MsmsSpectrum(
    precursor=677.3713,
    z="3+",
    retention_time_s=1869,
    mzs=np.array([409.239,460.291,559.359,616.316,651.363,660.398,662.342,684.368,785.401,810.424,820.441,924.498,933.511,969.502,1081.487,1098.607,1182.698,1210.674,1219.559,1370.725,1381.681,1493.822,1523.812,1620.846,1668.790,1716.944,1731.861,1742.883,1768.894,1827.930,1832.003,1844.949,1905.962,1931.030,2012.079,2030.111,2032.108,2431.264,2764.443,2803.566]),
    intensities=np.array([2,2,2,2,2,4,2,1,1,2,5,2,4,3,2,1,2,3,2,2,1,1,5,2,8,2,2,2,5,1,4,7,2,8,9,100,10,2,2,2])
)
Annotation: 409.239 b_7++, 810.424 y_14++, 1742.883 b_16+, 1827.930 y_17-NH3+, 1844.949 y_17+, 2030.111 prec+
What it could be:
1. [Carbamidomethyl]-KPGALHRPGSGQRDLDLR | 15%
2. KPGALH[Carbamidomethyl]RPGSGQRDLDLR | 10%
3. K[Carbamidomethyl]PGALHRPGSGQRDLDLR | 10%
Localization is not certain.

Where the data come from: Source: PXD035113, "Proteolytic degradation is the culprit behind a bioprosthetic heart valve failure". Organism: Homo sapiens. Protease: trypsin. What were the spectra measured on? maXis.